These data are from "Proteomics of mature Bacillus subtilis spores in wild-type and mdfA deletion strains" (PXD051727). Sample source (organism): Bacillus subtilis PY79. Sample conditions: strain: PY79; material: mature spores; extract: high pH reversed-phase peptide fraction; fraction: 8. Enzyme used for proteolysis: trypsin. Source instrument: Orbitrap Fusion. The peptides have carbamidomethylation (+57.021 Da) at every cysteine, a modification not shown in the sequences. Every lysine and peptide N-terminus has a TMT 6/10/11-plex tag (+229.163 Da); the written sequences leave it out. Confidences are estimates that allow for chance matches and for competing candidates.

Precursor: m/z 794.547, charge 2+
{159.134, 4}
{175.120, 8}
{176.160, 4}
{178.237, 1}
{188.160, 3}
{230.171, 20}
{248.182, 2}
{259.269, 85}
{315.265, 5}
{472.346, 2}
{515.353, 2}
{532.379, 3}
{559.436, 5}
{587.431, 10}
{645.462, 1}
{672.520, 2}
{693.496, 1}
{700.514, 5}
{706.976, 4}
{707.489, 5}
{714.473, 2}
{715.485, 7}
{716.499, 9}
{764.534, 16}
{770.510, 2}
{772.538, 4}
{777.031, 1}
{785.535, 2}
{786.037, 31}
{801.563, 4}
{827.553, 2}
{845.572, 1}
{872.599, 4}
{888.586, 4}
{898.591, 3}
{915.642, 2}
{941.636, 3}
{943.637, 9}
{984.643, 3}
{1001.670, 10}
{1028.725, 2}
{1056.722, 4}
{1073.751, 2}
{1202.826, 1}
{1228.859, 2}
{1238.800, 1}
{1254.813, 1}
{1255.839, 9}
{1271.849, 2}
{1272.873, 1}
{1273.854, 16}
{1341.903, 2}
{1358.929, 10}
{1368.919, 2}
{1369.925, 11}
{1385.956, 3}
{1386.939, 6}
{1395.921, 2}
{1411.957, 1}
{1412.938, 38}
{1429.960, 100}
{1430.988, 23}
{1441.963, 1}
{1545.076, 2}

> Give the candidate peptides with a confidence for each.
KLTAAIKR
Confidence in the match: almost certain, 99%

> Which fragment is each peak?
175.12: y1
230.17: tag ion
515.35: y2-NH3
532.38: y2
559.44: a1
587.43: b1
645.46: y3
672.52: a2
700.51: b2
707.49: b7++
716.50: y4
770.51: y5-NH3
786.04: prec-NH3++
801.56: b3
872.60: b4
888.59: y6
915.64: a5
943.64: b5
984.64: y7-NH3
1001.67: y7
1028.73: a6
1056.72: b6

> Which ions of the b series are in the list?
b1, b2, b3, b4, b5, b6 and b7.